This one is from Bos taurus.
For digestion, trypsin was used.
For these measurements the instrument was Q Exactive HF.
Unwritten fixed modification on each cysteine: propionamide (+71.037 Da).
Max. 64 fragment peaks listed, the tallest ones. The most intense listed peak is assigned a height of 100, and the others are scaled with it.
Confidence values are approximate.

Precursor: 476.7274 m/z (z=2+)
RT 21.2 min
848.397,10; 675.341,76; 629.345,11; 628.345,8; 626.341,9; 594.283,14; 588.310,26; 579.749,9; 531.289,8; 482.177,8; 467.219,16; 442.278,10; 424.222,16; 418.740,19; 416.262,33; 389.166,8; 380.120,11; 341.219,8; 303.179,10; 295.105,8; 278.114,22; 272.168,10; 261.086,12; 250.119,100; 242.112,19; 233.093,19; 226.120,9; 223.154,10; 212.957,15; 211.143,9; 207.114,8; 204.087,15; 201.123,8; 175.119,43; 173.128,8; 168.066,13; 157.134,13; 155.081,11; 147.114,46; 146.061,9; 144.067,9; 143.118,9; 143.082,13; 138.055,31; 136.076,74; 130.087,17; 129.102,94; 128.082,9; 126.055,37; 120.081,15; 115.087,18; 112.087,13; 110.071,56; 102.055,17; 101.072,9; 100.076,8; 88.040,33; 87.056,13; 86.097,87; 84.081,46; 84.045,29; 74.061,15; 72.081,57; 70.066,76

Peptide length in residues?
The peptide is 9 residues long.

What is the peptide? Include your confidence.
#1 NYSGDLGAR: 99%

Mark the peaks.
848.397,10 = ?; 675.341,76 = y7; 629.345,11 = ?; 628.345,8 = ?; 626.341,9 = ?; 594.283,14 = ?; 588.310,26 = y6; 579.749,9 = ?; 531.289,8 = y5; 482.177,8 = ?; 467.219,16 = ?; 442.278,10 = ?; 424.222,16 = ?; 418.740,19 = ?; 416.262,33 = y4; 389.166,8 = ?; 380.120,11 = ?; 341.219,8 = ?; 303.179,10 = y3; 295.105,8 = ?; 278.114,22 = b2; 272.168,10 = ?; 261.086,12 = b2-NH3; 250.119,100 = a2; 242.112,19 = ?; 233.093,19 = ?; 226.120,9 = ?; 223.154,10 = ?; 212.957,15 = ?; 211.143,9 = ?; 207.114,8 = ?; 204.087,15 = ?; 201.123,8 = ?; 175.119,43 = y1; 173.128,8 = ?; 168.066,13 = ?; 157.134,13 = ?; 155.081,11 = ?; 147.114,46 = ?; 146.061,9 = ?; 144.067,9 = ?; 143.118,9 = ?; 143.082,13 = ?; 138.055,31 = ?; 136.076,74 = imm(Y); 130.087,17 = ?; 129.102,94 = ?; 128.082,9 = ?; 126.055,37 = ?; 120.081,15 = ?; 115.087,18 = ?; 112.087,13 = imm(R-NH3); 110.071,56 = ?; 102.055,17 = ?; 101.072,9 = ?; 100.076,8 = ?; 88.040,33 = imm(D); 87.056,13 = a1; 86.097,87 = imm(L/I); 84.081,46 = ?; 84.045,29 = ?; 74.061,15 = ?; 72.081,57 = ?; 70.066,76 = ?

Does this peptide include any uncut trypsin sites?
Count: 0.

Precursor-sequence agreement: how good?
From the calculated m/z, 476.7278, an error of -0.8 ppm follows.

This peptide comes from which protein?
Plexin B1 (PLXNB1, E1B7F6), residues 2081 to 2089.